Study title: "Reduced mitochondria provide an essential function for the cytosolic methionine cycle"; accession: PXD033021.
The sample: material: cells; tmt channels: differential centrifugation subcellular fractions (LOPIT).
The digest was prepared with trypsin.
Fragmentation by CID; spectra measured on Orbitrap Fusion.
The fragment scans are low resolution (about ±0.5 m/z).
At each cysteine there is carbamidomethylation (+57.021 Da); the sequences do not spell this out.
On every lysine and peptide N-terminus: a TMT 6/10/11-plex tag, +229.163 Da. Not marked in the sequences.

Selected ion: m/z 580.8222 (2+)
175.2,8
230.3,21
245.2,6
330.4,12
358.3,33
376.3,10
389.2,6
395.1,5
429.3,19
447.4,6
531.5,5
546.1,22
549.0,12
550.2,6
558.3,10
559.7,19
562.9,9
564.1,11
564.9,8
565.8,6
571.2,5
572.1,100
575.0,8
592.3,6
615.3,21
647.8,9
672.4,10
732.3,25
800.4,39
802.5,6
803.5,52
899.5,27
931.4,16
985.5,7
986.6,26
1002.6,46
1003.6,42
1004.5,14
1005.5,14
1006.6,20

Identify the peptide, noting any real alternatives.
1. QAWGQVSR | 99%

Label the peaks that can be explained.
572.1 (p-H2O++) | 803.5 (y7+) | 800.4 (b5+) | 358.3 (b1+) | 899.5 (b6+) | 986.6 (b7+) | 732.3 (y6+) | 615.3 (b3+) | 429.3 (b2+) | 330.4 (a1+) | 672.4 (b4+) | 175.2 (y1+)

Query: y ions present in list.
y1, y6 and y7.

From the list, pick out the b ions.
b1, b2, b3, b4, b5, b6 and b7.

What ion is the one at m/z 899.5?
The ion at m/z 899.5 is b6+, corresponding to the first 6 residues (QAWGQV), charge 1+.

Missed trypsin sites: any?
It has none.